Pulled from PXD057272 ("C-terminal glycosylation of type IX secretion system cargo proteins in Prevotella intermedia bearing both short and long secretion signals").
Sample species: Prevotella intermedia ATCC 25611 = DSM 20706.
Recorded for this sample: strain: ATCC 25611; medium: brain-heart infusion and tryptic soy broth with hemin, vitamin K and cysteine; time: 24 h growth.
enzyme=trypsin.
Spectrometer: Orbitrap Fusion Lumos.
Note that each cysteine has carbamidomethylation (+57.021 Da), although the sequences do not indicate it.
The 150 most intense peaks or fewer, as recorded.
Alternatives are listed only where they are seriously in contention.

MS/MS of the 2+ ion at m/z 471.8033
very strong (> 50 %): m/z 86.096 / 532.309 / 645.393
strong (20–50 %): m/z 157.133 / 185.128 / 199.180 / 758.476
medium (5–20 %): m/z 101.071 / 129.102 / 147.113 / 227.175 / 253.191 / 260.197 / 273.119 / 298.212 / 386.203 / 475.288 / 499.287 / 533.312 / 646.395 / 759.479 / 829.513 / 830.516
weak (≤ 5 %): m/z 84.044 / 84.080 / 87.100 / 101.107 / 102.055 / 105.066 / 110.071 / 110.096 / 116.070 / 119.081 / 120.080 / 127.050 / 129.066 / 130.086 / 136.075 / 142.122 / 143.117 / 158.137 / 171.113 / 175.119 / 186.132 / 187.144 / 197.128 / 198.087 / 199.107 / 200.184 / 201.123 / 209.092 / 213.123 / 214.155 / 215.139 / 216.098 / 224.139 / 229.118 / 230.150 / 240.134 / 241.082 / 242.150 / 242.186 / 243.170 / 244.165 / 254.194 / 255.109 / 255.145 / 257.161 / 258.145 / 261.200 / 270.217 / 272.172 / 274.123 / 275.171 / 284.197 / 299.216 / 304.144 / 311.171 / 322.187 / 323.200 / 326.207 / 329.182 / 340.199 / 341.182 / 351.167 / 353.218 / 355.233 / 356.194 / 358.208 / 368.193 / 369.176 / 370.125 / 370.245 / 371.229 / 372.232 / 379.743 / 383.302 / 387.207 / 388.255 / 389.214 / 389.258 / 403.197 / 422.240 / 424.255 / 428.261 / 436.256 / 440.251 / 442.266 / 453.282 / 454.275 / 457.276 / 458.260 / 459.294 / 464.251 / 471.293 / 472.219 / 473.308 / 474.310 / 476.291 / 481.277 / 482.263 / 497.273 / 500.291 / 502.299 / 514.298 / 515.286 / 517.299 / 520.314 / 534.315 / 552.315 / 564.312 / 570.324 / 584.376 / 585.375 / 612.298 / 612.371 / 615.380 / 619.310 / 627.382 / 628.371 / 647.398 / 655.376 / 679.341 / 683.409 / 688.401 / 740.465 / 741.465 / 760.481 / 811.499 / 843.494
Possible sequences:
  LAIIGSQLK | 99%
Modifications: none; Molecular formula: C43H79N11O12; Precursor mass error: +1.1 ppm; Intensity explained: 86%
What each peak is:
147.113: y1
260.197: y2
388.255: y3
475.288: y4
532.309: y5
645.393: y6
323.200: y6^2
758.476: y7
379.743: y7^2
829.513: y8
185.128: b2
298.212: b3
683.409: b7
129.102: y1-H2O
130.086: y1-NH3
242.186: y2-H2O
243.170: y2-NH3
370.245: y3-H2O
371.229: y3-NH3
457.276: y4-H2O
458.260: y4-NH3
514.298: y5-H2O
515.286: y5-NH3
258.145: y5-NH3^2
627.382: y6-H2O
628.371: y6-NH3
740.465: y7-H2O
811.499: y8-H2O
157.133: a2
270.217: a3
143.117: internal-IG-CO
171.113: internal-IG
198.087: internal-SQ-H2O
199.180: internal-II-CO
214.155: internal-QL-CO
216.098: internal-SQ
227.175: internal-II
242.150: internal-QL
255.109: internal-GSQ-H2O
273.119: internal-GSQ
284.197: internal-IIG
311.171: internal-SQL-H2O
329.182: internal-SQL
355.233: internal-AIIG
386.203: internal-IGSQ
84.044: Imm-Q-NH3
84.080: Imm-K-NH3
86.096: Imm-L/I
101.071: Imm-Q
101.107: Imm-K
87.100: Imm-L/I+i
158.137: a2+i
186.132: b2+i
200.184: internal-II-CO+i
261.200: y2+i
274.123: internal-GSQ+i
299.216: b3+i
372.232: y3-NH3+i
387.207: internal-IGSQ+i
389.258: y3+i
476.291: y4+i
533.312: y5+i
534.315: y5+2i
646.395: y6+i
647.398: y6+2i
741.465: y7-H2O+i
759.479: y7+i
760.481: y7+2i
830.516: y8+i